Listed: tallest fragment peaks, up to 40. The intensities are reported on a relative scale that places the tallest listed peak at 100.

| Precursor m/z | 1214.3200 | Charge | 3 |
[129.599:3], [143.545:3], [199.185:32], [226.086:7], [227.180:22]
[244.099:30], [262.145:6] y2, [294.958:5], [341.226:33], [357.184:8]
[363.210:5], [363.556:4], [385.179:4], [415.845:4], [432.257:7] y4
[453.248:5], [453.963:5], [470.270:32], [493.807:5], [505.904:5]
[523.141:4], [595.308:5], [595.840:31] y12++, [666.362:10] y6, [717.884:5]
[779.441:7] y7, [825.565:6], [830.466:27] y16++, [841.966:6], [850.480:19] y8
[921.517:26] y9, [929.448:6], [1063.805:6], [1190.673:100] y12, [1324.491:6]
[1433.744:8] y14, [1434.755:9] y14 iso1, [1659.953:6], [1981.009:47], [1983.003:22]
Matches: {"SQRQATKDAGTIAGLNVLRIINEPTAAAIAYGLDK selected as M+1": "35%", "SQ[+0.9840]RQATKDAGTIAGLNVLRIINEPTAAAIAYGLDK": "5%", "SQRQ[+0.9840]ATKDAGTIAGLNVLRIINEPTAAAIAYGLDK": "5%", "SQRQATKDAGTIAGLN[+0.9840]VLRIINEPTAAAIAYGLDK": "5%"}
Observed mass: 3639.938 Da (M+1 peak)

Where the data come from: Sample source (organism): Homo sapiens. The data were collected using HCD fragmentation.